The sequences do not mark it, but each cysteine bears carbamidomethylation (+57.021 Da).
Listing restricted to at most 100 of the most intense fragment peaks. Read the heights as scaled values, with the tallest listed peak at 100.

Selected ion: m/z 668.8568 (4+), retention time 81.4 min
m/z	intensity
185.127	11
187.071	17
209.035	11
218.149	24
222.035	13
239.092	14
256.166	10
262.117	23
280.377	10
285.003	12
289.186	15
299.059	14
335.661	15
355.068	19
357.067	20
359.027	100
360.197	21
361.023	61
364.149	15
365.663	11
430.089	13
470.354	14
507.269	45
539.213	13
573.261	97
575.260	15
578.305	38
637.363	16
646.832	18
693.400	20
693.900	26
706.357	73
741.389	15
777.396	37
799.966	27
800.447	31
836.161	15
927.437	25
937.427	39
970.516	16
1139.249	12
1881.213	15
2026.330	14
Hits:
  ARETDPVSAFGGVIAFNRPVDLAAAK, 90%
PTMs: none
Formula: C119H190N34O36
Monoisotopic mass: 2671.4082 Da
Share of listed intensity explained: 26%
Observed mass: 2671.398 Da
Order not shown by the fragments: A1-D5, V7-A9, G11-V13, I14-A23, A25-K26
Ions assigned: b5 (573.261), y16++ (799.966), y13++ iso1 (693.900), b9 (927.437), y2 (218.149), internal-FGG (262.117), y13++ (693.400), b6++ (335.661), y3 (289.186), internal-LAA (256.166)

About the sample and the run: Derived from Nitrospira moscoviensis. The sample: run type: fraction series; strain: M-1; genome: NZ_CP011801.1; material: cells; medium: NOB mineral salts medium with nitrite; setting: membrane bioreactor, steady state; extract: soluble protein fraction, high pH reversed-phase fractionated; fraction: high pH fraction 7. The enzyme used for digestion was trypsin. The mass spectrometer was Q Exactive.